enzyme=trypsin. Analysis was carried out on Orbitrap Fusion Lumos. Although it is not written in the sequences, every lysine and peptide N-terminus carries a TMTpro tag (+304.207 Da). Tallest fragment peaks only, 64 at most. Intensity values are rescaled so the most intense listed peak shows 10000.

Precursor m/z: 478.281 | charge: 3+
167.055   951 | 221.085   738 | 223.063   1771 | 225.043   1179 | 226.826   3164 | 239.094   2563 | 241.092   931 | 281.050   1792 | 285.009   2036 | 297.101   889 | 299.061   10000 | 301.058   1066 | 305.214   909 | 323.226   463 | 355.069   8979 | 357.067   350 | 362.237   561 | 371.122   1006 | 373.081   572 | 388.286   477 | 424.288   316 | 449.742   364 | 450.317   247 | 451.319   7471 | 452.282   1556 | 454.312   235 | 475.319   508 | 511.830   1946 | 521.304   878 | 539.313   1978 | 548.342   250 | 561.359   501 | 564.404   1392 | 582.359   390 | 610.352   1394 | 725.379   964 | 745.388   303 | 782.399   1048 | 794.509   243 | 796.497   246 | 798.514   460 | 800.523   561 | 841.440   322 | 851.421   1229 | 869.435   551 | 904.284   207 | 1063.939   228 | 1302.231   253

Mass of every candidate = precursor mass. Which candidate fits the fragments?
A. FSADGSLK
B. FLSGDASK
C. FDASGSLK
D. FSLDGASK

A.

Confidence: 99%
Fragment assignments: 451.319: y1 | 564.404: y2 | 452.282: b1 | 539.313: b2 | 610.352: b3 | 725.379: b4 | 782.399: b5 | 869.435: b6 | 521.304: b2-H2O | 851.421: b6-H2O | 424.288: a1 | 582.359: a3 | 841.440: a6 | 305.214: intact tag